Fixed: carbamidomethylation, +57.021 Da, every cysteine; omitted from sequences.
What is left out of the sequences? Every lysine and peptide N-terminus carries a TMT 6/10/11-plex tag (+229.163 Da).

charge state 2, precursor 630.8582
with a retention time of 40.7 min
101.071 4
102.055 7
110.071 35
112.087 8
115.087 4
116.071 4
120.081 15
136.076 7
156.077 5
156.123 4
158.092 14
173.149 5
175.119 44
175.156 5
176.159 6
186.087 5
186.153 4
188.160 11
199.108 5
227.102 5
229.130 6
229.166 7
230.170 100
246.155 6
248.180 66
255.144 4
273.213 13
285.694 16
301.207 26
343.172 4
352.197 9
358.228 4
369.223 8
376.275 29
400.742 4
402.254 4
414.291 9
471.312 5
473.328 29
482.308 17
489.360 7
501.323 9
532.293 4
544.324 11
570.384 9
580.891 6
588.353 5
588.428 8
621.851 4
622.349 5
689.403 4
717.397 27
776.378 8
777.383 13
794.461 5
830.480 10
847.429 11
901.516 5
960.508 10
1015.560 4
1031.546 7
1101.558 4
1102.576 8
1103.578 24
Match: ALSSELANAR (confidence 0.99)
Modified residues: only the fixed ones
Monoisotopic mass: 1259.7037 Da
Error: -1.4 ppm
Explained intensity: 48%
Cleavages seen: 9 of 9
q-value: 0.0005
From protein: Moesin a (MSN, A0A669F777)
Protein positions: 554-563
Organism: Oreochromis niloticus
Neutral mass: 1259.702 Da
Termini: one end was not made by the enzyme
Order not fixed by the main ion series: none
Explained peaks:
101.071 4 <none>
102.055 7 <E immonium>
110.071 35 <none>
112.087 8 <R-NH3 immonium>
115.087 4 <none>
116.071 4 <none>
120.081 15 <none>
136.076 7 <none>
156.077 5 <none>
156.123 4 <none>
158.092 14 <y1-NH3>
173.149 5 <none>
175.119 44 <y1>
175.156 5 <none>
176.159 6 <none>
186.087 5 <none>
186.153 4 <none>
188.160 11 <none>
199.108 5 <none>
227.102 5 <none>
229.130 6 <y2-NH3>
229.166 7 <none>
230.170 100 <cleaved tag>
246.155 6 <y2>
248.180 66 <none>
255.144 4 <none>
273.213 13 <a1>
285.694 16 <none>
301.207 26 <b1>
343.172 4 <y3-NH3>
352.197 9 <none>
358.228 4 <none>
369.223 8 <none>
376.275 29 <none>
400.742 4 <none>
402.254 4 <none>
414.291 9 <b2>
471.312 5 <none>
473.328 29 <a3>
482.308 17 <none>
489.360 7 <none>
501.323 9 <b3>
532.293 4 <none>
544.324 11 <y5>
570.384 9 <none>
580.891 6 <none>
588.353 5 <b4>
588.428 8 <none>
621.851 4 <precursor-H2O²⁺>
622.349 5 <precursor-NH3²⁺>
689.403 4 <a5>
717.397 27 <b5>
776.378 8 <none>
777.383 13 <none>
794.461 5 <none>
830.480 10 <b6>
847.429 11 <y8>
901.516 5 <b7>
960.508 10 <y9>
1015.560 4 <b8>
1031.546 7 <none>
1101.558 4 <none>
1102.576 8 <none>
1103.578 24 <none>

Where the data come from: The sample derives from Oreochromis niloticus niloticus. Experimental condition: fraction: 10. Proteolytic enzyme: trypsin. Mass spectrometer Q Exactive, fragmentation HCD.